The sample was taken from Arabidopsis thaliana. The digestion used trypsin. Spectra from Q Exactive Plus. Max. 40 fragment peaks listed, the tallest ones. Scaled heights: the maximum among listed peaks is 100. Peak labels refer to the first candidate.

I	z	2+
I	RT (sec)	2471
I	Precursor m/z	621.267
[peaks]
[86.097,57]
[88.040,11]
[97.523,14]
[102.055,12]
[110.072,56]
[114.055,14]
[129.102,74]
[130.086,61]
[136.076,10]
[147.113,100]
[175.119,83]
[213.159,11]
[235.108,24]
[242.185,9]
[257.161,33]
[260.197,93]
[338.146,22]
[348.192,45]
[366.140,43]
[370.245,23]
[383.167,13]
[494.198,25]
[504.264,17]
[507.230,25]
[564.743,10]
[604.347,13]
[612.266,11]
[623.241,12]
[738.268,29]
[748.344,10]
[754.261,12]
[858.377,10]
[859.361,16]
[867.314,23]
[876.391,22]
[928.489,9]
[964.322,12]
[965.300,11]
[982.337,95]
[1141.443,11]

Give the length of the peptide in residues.
10 amino acid residues.

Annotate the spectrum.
{"imm(L/I)": 86.097, "imm(D)": 88.040, "imm(E)": 102.055, "imm(H)": 110.072, "b1": 114.055, "y1-H2O": 129.102, "y1-NH3": 130.086, "y1": 147.113, "y2-H2O": 242.185, "y2": 260.197, "a3": 338.146, "b3": 366.140, "b4": 494.198, "y4": 504.264, "y8^2+": 507.230, "y9^2+": 564.743, "precursor-H2O^2+": 612.266, "b5": 623.241, "b6": 738.268, "y7-H2O": 858.377, "y7-NH3": 859.361, "b7": 867.314, "y7": 876.391, "b8-H2O": 964.322, "b8": 982.337}

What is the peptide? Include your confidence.
1) [+42.0106]-ADHQEDEDLK (prob. 99%)

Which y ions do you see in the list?
y1, y2, y4, y7, y8 and y9.

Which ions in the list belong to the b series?
b1, b3, b4, b5, b6, b7 and b8.